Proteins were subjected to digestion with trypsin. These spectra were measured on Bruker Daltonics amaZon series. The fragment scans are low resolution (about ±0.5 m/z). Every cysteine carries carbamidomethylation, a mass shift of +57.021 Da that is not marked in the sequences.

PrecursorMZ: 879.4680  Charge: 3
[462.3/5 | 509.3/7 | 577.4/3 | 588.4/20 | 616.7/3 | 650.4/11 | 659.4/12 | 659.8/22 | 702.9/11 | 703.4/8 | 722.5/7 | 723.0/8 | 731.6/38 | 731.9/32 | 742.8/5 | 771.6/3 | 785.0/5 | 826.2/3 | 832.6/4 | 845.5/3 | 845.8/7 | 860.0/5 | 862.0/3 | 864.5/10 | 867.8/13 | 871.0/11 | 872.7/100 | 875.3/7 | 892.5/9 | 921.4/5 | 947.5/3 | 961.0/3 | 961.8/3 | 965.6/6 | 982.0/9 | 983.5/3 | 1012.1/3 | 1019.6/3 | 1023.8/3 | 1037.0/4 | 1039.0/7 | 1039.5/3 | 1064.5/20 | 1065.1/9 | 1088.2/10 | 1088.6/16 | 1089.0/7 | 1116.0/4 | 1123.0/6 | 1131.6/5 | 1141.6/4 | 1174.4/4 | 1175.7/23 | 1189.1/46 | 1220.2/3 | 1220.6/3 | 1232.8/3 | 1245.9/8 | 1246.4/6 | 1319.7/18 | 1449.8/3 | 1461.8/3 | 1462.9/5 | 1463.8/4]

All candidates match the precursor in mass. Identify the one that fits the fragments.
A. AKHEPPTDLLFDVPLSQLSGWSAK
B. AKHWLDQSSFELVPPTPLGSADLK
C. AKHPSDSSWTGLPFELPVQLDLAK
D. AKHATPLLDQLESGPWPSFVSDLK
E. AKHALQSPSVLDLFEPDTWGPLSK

Choose D, AKHATPLLDQLESGPWPSFVSDLK. Compare the matched b and y ions: 2 for A, 6 for B, 4 for C, 23 for D and 3 for E.

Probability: 99%
Interpreted peaks:
462.3	y4
509.3	b5
588.4	b6-H2O or y10++
650.4	b12-H2O++
659.8	b12++
702.9	b13++
731.6	b14++
832.6	b8
845.5	y15++
872.7	b16++
892.5	y8
947.5	b9
1064.5	y19++
1088.2	b20++
1131.6	b21++
1175.7	y10
1189.1	b22++
1232.8	y11
1245.9	b23++
1319.7	y12
1461.8	b14